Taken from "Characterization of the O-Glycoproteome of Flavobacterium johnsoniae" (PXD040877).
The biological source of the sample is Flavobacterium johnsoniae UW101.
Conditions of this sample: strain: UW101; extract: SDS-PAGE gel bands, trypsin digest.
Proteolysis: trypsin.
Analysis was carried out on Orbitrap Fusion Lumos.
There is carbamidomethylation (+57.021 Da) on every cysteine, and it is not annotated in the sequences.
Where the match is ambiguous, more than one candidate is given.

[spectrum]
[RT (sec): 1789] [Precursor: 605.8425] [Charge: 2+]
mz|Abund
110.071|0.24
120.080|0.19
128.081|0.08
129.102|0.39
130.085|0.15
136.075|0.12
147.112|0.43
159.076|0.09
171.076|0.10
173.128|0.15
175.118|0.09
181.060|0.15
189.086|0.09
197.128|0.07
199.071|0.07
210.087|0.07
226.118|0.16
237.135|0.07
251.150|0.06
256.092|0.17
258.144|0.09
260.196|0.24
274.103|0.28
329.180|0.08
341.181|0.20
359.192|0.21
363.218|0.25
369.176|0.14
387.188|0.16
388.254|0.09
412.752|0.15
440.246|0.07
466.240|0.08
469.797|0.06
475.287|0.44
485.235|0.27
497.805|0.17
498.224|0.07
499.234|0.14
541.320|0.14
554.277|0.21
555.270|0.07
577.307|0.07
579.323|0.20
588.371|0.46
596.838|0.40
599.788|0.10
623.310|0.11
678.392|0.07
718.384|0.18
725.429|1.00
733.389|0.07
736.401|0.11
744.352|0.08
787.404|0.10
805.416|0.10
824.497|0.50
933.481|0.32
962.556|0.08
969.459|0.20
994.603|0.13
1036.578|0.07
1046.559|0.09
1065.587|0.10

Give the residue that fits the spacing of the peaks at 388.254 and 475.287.
Gap 87.033: serine (S), residue mass 87.032.

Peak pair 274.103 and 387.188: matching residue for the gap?
A gap of 113.085 fits leucine or isoleucine (L/I), residue mass 113.084.

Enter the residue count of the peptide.
11 residues long.

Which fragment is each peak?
{"147.112": "y1", "260.196": "y2", "388.254": "y3", "475.287": "y4", "588.371": "y5", "725.429": "y6", "363.218": "y6^2", "824.497": "y7", "412.752": "y7^2", "994.603": "y9", "497.805": "y9^2", "541.320": "y10^2", "274.103": "b3", "387.188": "b4", "623.310": "b6", "736.401": "b7", "129.102": "y1-H2O", "130.085": "y1-NH3", "199.071": "b2-H2O", "256.092": "b3-H2O", "369.176": "b4-H2O", "718.384": "b7-H2O", "805.416": "b8-H2O", "933.481": "b9-H2O", "1046.559": "b10-H2O", "189.086": "a2", "359.192": "a4", "596.838": "precursor-H2O^2", "237.135": "internal-VH", "251.150": "internal-HI", "258.144": "internal-SGL", "329.180": "internal-ISQ", "466.240": "internal-HISQ", "110.071": "Imm-H"}

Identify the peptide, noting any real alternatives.
ESGLVHISQLK
P(correct): 99%

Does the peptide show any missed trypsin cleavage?
Count: 0.

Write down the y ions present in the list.
y1, y2, y3, y4, y5, y6, y7, y9 and y10.